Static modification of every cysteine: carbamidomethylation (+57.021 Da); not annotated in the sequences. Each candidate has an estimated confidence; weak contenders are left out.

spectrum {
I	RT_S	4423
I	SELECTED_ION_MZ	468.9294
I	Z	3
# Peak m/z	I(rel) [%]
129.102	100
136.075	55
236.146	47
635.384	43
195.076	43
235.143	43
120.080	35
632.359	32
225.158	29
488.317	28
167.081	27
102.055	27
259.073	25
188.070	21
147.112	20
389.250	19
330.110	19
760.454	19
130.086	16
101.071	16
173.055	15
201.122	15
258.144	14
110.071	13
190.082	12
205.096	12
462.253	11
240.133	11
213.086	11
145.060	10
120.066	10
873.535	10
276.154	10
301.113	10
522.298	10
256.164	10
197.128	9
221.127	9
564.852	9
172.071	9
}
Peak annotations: 147.112 y1, 276.154 y2, 462.253 y4, 632.359 y6, 760.454 y7, 873.535 y8, 564.852 y11++, 129.102 y1-H2O, 130.086 y1-NH3, 258.144 y2-H2O, 213.086 b2-CH4SO, 259.073 b2-H2O, 330.110 b3-H2O, 102.055 a1, 256.164 int(AAI)
Possible identities:
1. EM[Oxidation]AAILKGLSVEK, 99%
Formula: C61H109N15O20S
Theoretical neutral mass: 1403.7694 Da
Precursor error: -2.2 ppm
Matched intensity: 37%
Cleavages seen: 7 of 12
Organism: Bacillus subtilis
Measured neutral mass: 1403.766 Da
Residues whose order the peaks leave open: E1-M2, A3-I5, G8-L9, S10-V11

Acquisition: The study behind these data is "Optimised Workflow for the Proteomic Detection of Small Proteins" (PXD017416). The sample material stems from Bacillus subtilis subsp. subtilis str. 168. The sample: strain: 168 trp+; material: cells (intracellular proteins); extract: Lys-C digest; method: Q Exactive, HCD. The technique used to fragment the peptides was HCD.